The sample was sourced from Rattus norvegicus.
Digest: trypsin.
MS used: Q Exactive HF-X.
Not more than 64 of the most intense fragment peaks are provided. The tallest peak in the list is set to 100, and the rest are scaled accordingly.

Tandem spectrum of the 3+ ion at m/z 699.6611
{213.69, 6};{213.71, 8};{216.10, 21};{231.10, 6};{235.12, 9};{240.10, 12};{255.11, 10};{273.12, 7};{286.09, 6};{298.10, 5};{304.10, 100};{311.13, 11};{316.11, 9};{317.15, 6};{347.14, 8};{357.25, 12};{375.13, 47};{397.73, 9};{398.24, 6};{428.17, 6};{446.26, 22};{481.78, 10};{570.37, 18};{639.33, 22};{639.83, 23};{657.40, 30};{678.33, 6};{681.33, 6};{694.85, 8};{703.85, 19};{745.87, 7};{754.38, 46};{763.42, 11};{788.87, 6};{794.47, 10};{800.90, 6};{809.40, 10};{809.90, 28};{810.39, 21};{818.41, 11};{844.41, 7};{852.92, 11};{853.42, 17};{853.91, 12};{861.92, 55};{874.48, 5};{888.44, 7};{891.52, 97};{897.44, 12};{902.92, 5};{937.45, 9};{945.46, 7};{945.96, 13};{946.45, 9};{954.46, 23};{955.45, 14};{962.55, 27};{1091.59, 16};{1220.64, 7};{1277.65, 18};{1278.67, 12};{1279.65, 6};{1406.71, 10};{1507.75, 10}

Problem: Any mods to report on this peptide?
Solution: Yes, it carries acetylation on the N-terminus and oxidation on M1.

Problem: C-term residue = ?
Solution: It is lysine (K).

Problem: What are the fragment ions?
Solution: {"y3 +PIK": 357.25, "y5 +GR": 570.37, "y6 +S": 657.40, "y7 +H": 794.47, "y7(2+)": 397.73, "y8 +P": 891.52, "y8(2+)": 446.26, "y9 +A": 962.55, "y9(2+)": 481.78, "y10 +E": 1091.59, "y11 +E": 1220.64, "y12 +G": 1277.65, "y12(2+)": 639.33, "y13 +E": 1406.71, "y13(2+)": 703.85, "y14 +T": 1507.75, "y14(2+)": 754.38, "y15(2+) +Q": 818.41, "y16(2+) +S": 861.92, "y17(2+) +A": 897.44, "y18(2+) +N": 954.46, "b2 +[Acetyl]-M[Oxidation]N": 304.10, "b3 +A": 375.13, "y8-NH3": 874.48, "y13-H2O(2+)": 694.85, "y14-NH3(2+)": 745.87, "y15-H2O(2+)": 809.40, "y15-NH3(2+)": 809.90, "y16-H2O(2+)": 852.92, "y16-NH3(2+)": 853.42, "y17-H2O(2+)": 888.44, "y18-H2O(2+)": 945.46, "y18-NH3(2+)": 945.96, "b2-H2O": 286.09, "a3": 347.14, "p-CH4SO(3+)": 678.33, "internal PH": 235.12, "internal NAS-H2O": 255.11, "internal NAS": 273.12, "y12(2+)+i": 639.83}

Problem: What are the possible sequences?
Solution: [Acetyl]-M[Oxidation]NASQTEGEEAPHSGRPIK (99%)

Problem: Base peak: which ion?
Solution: The m/z 304.10 peak is b2, meaning the first 2 residues (MN), charge 1+.

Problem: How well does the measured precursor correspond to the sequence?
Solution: theoretical_mz=699.6604; error=+1.0 ppm.